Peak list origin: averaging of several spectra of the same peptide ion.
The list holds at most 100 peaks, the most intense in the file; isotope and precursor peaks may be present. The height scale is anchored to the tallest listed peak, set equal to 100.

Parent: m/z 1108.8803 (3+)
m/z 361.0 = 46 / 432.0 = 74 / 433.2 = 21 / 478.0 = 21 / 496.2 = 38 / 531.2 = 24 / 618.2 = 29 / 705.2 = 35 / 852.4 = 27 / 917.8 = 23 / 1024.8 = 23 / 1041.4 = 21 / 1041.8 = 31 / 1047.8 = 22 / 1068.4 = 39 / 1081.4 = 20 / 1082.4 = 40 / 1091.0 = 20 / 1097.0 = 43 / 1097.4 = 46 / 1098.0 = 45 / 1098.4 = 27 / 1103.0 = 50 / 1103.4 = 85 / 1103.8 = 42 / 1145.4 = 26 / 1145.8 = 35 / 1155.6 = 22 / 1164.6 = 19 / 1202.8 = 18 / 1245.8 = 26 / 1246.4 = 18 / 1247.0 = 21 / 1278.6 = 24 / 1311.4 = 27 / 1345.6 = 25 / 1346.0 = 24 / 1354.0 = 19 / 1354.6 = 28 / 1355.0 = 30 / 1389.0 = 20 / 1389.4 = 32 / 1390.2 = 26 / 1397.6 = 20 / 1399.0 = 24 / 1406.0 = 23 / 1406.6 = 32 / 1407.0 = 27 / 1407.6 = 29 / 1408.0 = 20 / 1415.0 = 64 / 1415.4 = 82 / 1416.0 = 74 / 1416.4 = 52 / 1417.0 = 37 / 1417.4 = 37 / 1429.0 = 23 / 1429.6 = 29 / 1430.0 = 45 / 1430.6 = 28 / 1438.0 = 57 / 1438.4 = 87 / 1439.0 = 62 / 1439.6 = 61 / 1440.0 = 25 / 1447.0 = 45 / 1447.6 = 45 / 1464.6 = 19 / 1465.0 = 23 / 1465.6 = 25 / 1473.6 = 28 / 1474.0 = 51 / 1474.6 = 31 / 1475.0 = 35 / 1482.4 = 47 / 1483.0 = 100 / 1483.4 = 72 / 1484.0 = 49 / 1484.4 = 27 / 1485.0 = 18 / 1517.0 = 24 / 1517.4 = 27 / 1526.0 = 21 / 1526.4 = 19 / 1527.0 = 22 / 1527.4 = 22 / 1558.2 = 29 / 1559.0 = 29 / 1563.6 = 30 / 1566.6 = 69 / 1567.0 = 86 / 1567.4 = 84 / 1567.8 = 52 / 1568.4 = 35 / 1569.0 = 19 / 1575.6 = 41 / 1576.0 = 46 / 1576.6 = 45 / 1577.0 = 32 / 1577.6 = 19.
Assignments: 361.0 [y3], 496.2 [b5], 531.2 [y5], 618.2 [y6], 705.2 [y7], 852.4 [y8], 1024.8 [y20++], 1068.4 [y10], 1081.4 [y21++], 1103.0 [precursor-H2O+++], 1145.8 [y22++], 1155.6 [y11], 1245.8 [y24++], 1354.6 [b26++], 1397.6 [b27++], 1415.4 [y27++], 1438.4 [b28-H2O++], 1447.6 [b28++], 1465.0 [y28++], 1483.0 [b29++], 1517.4 [b30-H2O++], 1526.4 [b30++], 1567.0 [b31-H2O++], 1576.0 [b31++]
Best hit: SVPLVPELSLQNSQASYAGDLSSEM[+15.9949]SSVASVR (90%)
PTMs: oxidation on M25 | Elemental formula: C140H230N38O53S | Share of listed intensity explained: 27% | Residues whose order the peaks leave open: S1-L4, P6-L8, S9-L10, S13-L21, S23-E24

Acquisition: The sample material stems from Danio rerio. Fragmentation technique: CID. Expect fragment mass errors of up to 0.5 m/z.